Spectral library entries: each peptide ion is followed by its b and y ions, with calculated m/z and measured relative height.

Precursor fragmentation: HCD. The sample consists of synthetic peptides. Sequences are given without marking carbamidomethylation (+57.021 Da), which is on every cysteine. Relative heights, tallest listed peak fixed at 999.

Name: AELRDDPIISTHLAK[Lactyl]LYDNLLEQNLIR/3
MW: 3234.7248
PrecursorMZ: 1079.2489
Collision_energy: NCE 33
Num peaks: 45
175.119 253 y1
201.087 48 b2
288.203 77 y2
399.193 40 b7^2+
401.287 42 y3
455.735 50 b8^2+
470.272 47 b4
512.277 68 b9^2+
515.330 111 y4
555.793 35 b10^2+
585.299 70 b5
643.389 258 y5
674.846 601 b12^2+
700.326 999 b6
731.388 558 b13^2+
766.907 761 b14^2+
772.431 248 y6
797.379 54 b7
866.965 784 b15^2+
885.515 305 y7
910.463 337 b8
923.507 213 b16^2+
998.599 114 y8
1005.039 48 b17^2+
1013.060 49 y16^2+
1023.547 408 b9
1062.552 148 b18^2+
1110.579 154 b10
1112.642 505 y9
1119.574 166 b19^2+
1176.116 84 b20^2+
1211.627 623 b11
1227.669 480 y10
1232.658 34 b21^2+
1268.710 112 y21^2+
1297.179 32 b22^2+
1348.686 123 b12
1390.733 931 y11
1461.770 53 b13
1461.788 53 y24^2+
1503.817 649 y12
1532.807 67 b14
1703.933 289 y13
1774.970 439 y14
1888.054 139 y15

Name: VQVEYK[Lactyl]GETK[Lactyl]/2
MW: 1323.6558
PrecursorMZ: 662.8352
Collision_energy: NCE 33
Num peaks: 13
228.134 821 b2
327.203 96 b3
435.216 27 y6^2+
449.224 34 y3
456.245 23 b4
506.246 349 y4
549.272 46 y8^2+
619.309 86 b5
706.362 271 y5
869.425 382 y6
998.468 530 y7
1097.536 999 y8
1225.595 28 y9

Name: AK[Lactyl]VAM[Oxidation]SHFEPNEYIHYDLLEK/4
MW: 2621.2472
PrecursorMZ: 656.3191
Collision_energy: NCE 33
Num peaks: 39
147.113 480 y1
272.160 999 b2
276.155 204 y2
371.229 216 b3
389.239 85 y3
407.200 23 b7^2+
442.266 24 b4
459.240 473 y7^2+
502.324 185 y4
515.782 86 y8^2+
545.255 33 b9^2+
597.314 64 y9^2+
617.350 143 y5
649.648 119 y15^3+
678.658 57 y16^3+
707.651 25 b17^3+
715.324 81 b12^2+
718.856 32 y11^2+
727.670 101 y17^3+
745.346 38 b18^3+
751.349 296 y18^3+
767.383 391 y12^2+
780.414 439 y6
784.372 554 y19^3+
831.904 31 y13^2+
851.077 40 y20^3+
905.438 123 y14^2+
917.473 725 y7
921.928 29 b15^2+
973.968 72 y15^2+
1017.484 135 y16^2+
1030.557 202 y8
1060.973 34 b17^2+
1089.503 90 b9
1117.515 69 b18^2+
1126.520 49 y18^2+
1193.620 113 y9
1429.642 38 b12
1533.758 81 y12

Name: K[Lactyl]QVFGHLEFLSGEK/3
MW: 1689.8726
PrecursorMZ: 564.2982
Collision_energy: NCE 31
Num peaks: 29
147.113 999 y1
167.092 196 y3^2+
276.155 99 y2
329.182 656 b2
333.177 235 y3
385.203 590 b6^2+
405.206 150 y7^2+
420.209 457 y4
428.250 358 b3
441.745 101 b7^2+
506.267 160 b8^2+
530.277 257 y9^2+
533.293 287 y5
558.788 212 y10^2+
632.322 675 y11^2+
679.859 30 b11^2+
680.361 374 y6
681.856 639 y12^2+
708.370 22 b12^2+
745.886 40 y13^2+
769.399 100 b6
809.404 741 y7
882.483 53 b7
922.488 550 y8
1011.526 55 b8
1059.547 67 y9
1116.568 221 y10
1158.594 15 b9
1263.637 40 y11

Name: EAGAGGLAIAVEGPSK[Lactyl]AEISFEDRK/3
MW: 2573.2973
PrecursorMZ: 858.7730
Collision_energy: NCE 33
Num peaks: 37
147.113 170 y1
201.087 366 b2
258.108 618 b3
303.214 653 y2
329.146 165 b4
391.196 43 y6^2+
418.241 310 y3
443.188 64 b6
512.259 43 y8^2+
547.283 179 y4
556.273 178 b7
627.310 122 b8
694.352 230 y5
739.878 269 y12^2+
740.394 588 b9
740.886 245 b16^2+
768.389 530 y13^2+
781.384 935 y6
811.431 92 b10
832.910 193 y14^2+
882.444 223 y15^2+
894.468 489 y7
917.963 344 y16^2+
974.505 124 y17^2+
1010.023 129 y18^2+
1023.511 606 y8
1039.542 63 b12
1094.548 999 y9
1096.563 407 b13
1294.664 218 y10
1381.696 138 y11
1478.749 379 y12
1480.764 428 b16
1535.770 607 y13
1664.813 359 y14
1763.881 56 y15
1834.918 69 y16

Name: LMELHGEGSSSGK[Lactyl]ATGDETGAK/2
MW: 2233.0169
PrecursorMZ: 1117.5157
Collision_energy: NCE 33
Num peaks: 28
147.113 224 y1
218.150 237 y2
245.132 563 b2
275.171 491 y3
374.174 700 b3
376.219 683 y4
487.258 326 b4
505.262 363 y5
620.289 245 y6
624.317 443 b5
677.310 595 y7
681.339 439 b6
778.358 516 y8
779.364 264 b15^2+
810.381 263 b7
849.395 505 y9
874.390 534 y18^2+
954.435 160 b9
1049.511 159 y10
1106.532 196 y11
1193.564 218 y12
1280.596 161 y13
1385.637 260 b13
1424.650 380 y15
1456.674 241 b14
1553.693 205 y16
1610.714 999 y17
1729.770 242 b17

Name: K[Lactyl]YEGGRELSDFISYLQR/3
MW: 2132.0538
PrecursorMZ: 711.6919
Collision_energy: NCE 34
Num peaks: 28
175.119 330 y1
303.178 100 y2
364.187 197 b2
390.224 12 y6^2+
416.262 184 y3
446.712 34 b7^2+
493.229 123 b3
503.254 37 b8^2+
546.770 11 b9^2+
579.325 233 y4
604.283 169 b10^2+
666.357 999 y5
677.817 21 b11^2+
779.441 305 y6
792.412 40 y13^2+
820.923 433 y14^2+
885.444 900 y15^2+
892.416 56 b7
926.509 303 y7
966.976 546 y16^2+
1005.500 38 b8
1041.536 101 y8
1092.532 13 b9
1128.568 140 y9
1241.652 37 y10
1354.627 173 b11
1370.695 38 y11
1467.711 24 b12

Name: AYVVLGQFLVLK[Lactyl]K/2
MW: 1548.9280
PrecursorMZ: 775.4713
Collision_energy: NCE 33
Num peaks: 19
147.113 84 y1
235.108 999 b2
334.176 796 b3
347.229 339 y2
410.271 24 y6^2+
433.245 145 b4
460.313 332 y3
546.329 27 b5
559.381 216 y4
603.350 14 b6
672.465 97 y5
819.534 136 y6
878.477 26 b8
947.592 46 y7
991.561 13 b9
1004.614 548 y8
1117.698 315 y9
1216.766 168 y10
1315.835 38 y11

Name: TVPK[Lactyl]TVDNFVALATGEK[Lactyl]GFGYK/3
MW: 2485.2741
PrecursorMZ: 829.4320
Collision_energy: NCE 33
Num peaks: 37
147.113 143 y1
201.123 329 b2
298.176 290 b3
310.176 111 y2
367.198 319 y3
386.205 23 y6^2+
407.221 8 b7^2+
464.243 20 b8^2+
479.237 30 y8^2+
498.292 201 b4
514.266 200 y4
529.761 98 y9^2+
537.777 76 b9^2+
565.280 20 y10^2+
571.287 569 y5
587.311 74 b10^2+
599.340 18 b5
622.830 32 b11^2+
698.408 15 b6
771.404 386 y6
813.435 23 b7
900.446 194 y7
927.478 163 b8
957.468 911 y8
1058.515 999 y9
1074.547 230 b9
1129.552 754 y10
1143.586 18 y20^2+
1173.615 34 b10
1242.636 253 y11
1244.652 89 b11
1313.674 404 y12
1412.742 63 y13
1559.810 11 y14
1673.853 8 y15
1788.880 10 y16
1988.996 7 y18

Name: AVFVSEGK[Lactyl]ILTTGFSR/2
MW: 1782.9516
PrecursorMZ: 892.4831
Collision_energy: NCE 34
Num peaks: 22
171.113 249 b2
175.119 86 y1
262.151 65 y2
318.181 525 b3
409.219 44 y3
417.250 54 b4
466.241 152 y4
504.282 31 b5
567.289 192 y5
633.324 16 b6
668.336 370 y6
690.346 7 b7
781.420 502 y7
890.462 43 b8
894.504 480 y8
1003.546 16 b9
1094.620 173 y9
1151.642 720 y10
1280.684 350 y11
1367.717 999 y12
1466.785 219 y13
1613.853 91 y14

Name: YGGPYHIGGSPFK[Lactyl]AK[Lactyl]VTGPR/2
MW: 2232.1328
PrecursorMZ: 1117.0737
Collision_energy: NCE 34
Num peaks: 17
175.119 125 y1
329.193 49 y3
529.309 65 y5
675.289 517 b6
729.425 93 y6
788.373 250 b7
800.462 74 y7
845.394 73 b8
848.462 105 y15^2+
1000.579 63 y8
1007.031 61 y18^2+
1244.700 325 y10
1331.732 79 y11
1388.753 180 y12
1445.775 999 y13
1558.859 411 y14
1695.918 102 y15

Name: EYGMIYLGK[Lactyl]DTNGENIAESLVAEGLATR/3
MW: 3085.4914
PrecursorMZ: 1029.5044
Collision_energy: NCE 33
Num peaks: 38
175.119 149 y1
276.167 117 y2
293.113 40 b2
347.204 200 y3
350.135 224 b3
460.288 94 y4
481.175 175 b4
517.309 609 y5
594.259 194 b5
646.352 396 y6
717.389 927 y7
729.334 50 b12^2+
757.323 182 b6
757.845 8 b13^2+
816.457 999 y8
870.407 165 b7
879.388 17 b15^2+
927.428 50 b8
929.541 273 y9
935.930 67 b16^2+
971.449 9 b17^2+
1016.573 497 y10
1079.486 13 b19^2+
1127.544 88 b9
1145.616 473 y11
1185.562 16 b21^2+
1216.653 735 y12
1242.571 39 b10
1329.737 79 y13
1343.619 16 b11
1443.780 84 y14
1457.662 17 b12
1514.683 16 b13
1572.823 12 y15
1629.844 32 y16
1643.726 29 b14
1757.769 34 b15
1870.853 14 b16

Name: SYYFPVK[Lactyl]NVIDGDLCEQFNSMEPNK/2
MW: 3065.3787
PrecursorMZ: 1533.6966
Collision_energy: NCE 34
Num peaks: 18
147.113 77 y1
251.103 787 b2
261.156 134 y2
358.208 999 y3
414.166 759 b3
487.251 119 y4
561.234 82 b4
618.292 108 y5
658.287 47 b5
705.324 208 y6
757.356 51 b6
819.367 268 y7
957.472 44 b7
966.435 236 y8
1094.494 130 y9
1170.583 61 b9
1223.536 98 y10
1668.699 45 y14

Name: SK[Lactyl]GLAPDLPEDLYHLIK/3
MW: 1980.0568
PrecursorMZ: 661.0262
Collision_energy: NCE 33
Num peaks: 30
147.113 191 y1
187.144 5 y3^2+
260.197 130 y2
288.155 330 b2
345.177 500 b3
371.193 24 b7^2+
373.281 81 y3
393.747 9 y6^2+
458.261 174 b4
476.261 17 b9^2+
510.340 224 y4
515.782 9 y8^2+
529.298 335 b5
564.308 400 y9^2+
620.850 63 y10^2+
626.351 9 b6
673.403 138 y5
726.890 147 y12^2+
741.378 125 b7
762.409 29 y13^2+
786.487 130 y6
854.462 68 b8
901.514 245 y7
1030.557 244 y8
1127.609 999 y9
1195.584 14 b11
1240.694 74 y10
1355.721 64 y11
1452.773 100 y12
1523.810 10 y13